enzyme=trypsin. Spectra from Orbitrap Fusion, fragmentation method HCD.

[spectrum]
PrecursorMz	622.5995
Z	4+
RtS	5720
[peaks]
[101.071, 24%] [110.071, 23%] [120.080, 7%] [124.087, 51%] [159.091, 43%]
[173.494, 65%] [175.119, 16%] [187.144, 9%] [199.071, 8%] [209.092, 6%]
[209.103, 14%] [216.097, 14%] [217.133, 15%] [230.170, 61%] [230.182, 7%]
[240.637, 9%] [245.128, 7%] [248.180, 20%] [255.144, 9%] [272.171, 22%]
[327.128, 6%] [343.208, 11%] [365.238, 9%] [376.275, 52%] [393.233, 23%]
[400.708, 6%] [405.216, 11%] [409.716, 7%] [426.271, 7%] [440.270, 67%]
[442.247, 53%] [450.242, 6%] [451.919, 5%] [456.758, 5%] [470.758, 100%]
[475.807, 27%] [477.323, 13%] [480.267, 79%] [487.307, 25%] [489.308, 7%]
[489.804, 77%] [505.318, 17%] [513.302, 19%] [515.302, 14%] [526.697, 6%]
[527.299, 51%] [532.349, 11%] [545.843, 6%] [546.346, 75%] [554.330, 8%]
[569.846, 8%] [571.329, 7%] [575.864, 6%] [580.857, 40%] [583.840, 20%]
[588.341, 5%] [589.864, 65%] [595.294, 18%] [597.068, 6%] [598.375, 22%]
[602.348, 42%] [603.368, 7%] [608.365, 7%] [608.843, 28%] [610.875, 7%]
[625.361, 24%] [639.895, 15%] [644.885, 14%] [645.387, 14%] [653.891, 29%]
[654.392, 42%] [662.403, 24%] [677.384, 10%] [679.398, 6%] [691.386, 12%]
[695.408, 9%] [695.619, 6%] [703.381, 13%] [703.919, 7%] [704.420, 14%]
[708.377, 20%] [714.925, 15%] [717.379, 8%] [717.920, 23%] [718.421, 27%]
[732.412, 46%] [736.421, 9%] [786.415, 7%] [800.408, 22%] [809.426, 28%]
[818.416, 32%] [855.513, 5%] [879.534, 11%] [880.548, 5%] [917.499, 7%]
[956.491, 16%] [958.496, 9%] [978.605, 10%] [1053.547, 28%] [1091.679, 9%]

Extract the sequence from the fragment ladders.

The precursor, m/z 622.5995 with charge state 4+, has neutral mass 2486.369 Da.

y series, reading in from the C-terminus, initial value water plus a proton (19.018):
y1 175.119: +156.101 = R
y2 272.171: +97.052 = P
y3 343.208: +71.037 = A
y4 480.267: +137.059 = H
y5 595.294: +115.027 = D
y6 708.377: +113.083 = L/I
y7 809.426: +101.049 = T
y8 956.491: +147.065 = F
y9 1053.547: +97.056 = P
Spacing between the final y ion and MH+: 1433.83 = a stretch of undetermined residues

b ions in order from the N-terminus, measured from a proton (1.007):
b? 879.534: +878.527 = a stretch of undetermined residues
b? 978.605: +99.071 = V
b? 1091.679: +113.074 = L/I

From b 1091.679, y 1053.547 and the neutral mass: 343.16 = a stretch of undetermined residues

That gives [gap 878.527]VL[gap 343.16]PFTLDHAPR; these steps do not settle the rest. Mass does not tell L from I, so L stands for either.

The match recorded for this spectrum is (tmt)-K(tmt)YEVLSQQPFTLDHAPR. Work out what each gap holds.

- (tmt)-K(tmt)YE: calculated 878.527, observed 878.527
- SQQ: calculated 343.149, observed 343.16
Whole peptide: calculated 2486.369 Da, measured 2486.369.

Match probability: 0.98
Annotation: 175.12 (y1); 272.17 (y2); 343.21 (y3); 480.27 (y4); 240.64 (y4^2); 595.29 (y5); 708.38 (y6); 809.43 (y7); 405.22 (y7^2); 956.49 (y8); 1053.55 (y9); 879.53 (b3); 440.27 (b3^2); 978.61 (b4); 489.80 (b4^2); 1091.68 (b5); 546.35 (b5^2); 589.86 (b6^2); 653.89 (b7^2); 717.92 (b8^2); 255.14 (y2-17); 580.86 (b6-18^2); 644.89 (b7-18^2); 101.07 (imm Q); 110.07 (imm H); 120.08 (imm F); 230.17 (cleaved tag); 645.39 (b7-18^2 isotope); 654.39 (b7^2 isotope); 718.42 (b8^2 isotope)